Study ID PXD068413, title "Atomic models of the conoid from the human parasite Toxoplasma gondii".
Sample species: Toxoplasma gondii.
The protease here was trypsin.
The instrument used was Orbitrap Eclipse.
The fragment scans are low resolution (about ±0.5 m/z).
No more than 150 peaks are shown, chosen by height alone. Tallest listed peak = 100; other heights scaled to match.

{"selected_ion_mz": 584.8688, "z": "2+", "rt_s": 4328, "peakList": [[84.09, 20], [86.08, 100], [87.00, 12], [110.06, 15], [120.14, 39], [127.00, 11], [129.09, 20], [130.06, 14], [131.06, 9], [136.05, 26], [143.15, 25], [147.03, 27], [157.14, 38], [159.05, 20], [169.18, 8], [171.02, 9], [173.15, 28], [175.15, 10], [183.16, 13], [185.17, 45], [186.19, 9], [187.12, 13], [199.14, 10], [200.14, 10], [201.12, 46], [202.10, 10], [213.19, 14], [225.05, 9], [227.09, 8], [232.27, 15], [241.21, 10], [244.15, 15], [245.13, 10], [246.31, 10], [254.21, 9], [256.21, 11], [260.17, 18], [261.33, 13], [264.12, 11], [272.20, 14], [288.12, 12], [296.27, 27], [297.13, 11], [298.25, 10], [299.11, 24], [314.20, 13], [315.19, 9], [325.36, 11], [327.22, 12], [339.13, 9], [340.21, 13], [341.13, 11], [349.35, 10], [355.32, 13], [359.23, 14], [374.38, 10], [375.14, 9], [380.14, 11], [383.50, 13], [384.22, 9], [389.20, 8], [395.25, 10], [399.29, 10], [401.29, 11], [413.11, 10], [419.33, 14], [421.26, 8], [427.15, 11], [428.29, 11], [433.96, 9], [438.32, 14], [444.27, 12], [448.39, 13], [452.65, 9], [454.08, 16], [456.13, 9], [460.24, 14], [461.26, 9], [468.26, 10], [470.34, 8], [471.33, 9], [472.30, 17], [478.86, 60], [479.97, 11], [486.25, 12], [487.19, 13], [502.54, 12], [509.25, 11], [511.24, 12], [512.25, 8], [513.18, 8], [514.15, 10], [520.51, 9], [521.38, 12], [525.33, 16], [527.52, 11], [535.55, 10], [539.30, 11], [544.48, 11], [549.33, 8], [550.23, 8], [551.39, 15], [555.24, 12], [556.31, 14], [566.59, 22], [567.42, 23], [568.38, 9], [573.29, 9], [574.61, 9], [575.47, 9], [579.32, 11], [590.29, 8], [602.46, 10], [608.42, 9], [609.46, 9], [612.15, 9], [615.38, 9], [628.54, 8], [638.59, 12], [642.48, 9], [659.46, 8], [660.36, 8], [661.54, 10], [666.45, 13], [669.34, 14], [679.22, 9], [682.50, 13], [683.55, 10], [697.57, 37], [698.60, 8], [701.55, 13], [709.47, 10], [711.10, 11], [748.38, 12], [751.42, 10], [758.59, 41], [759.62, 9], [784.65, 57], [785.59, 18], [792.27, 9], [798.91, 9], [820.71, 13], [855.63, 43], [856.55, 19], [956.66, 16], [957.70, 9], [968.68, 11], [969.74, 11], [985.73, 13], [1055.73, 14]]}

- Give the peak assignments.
  147.03	y(1)
260.17	y(2)
486.25	y(4)
697.57	y(6)
784.65	y(7)
855.63	y(8)
968.68	y(9)
1055.73	y(10)
201.12	b(2)
314.20	b(3)
472.30	b(5)
183.16	b(2)-H2O
296.27	b(3)-H2O
173.15	a(2)
698.60	y(6)+i
785.59	y(7)+i
856.55	y(8)+i

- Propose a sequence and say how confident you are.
  - LSLASPNLIIK (0.99)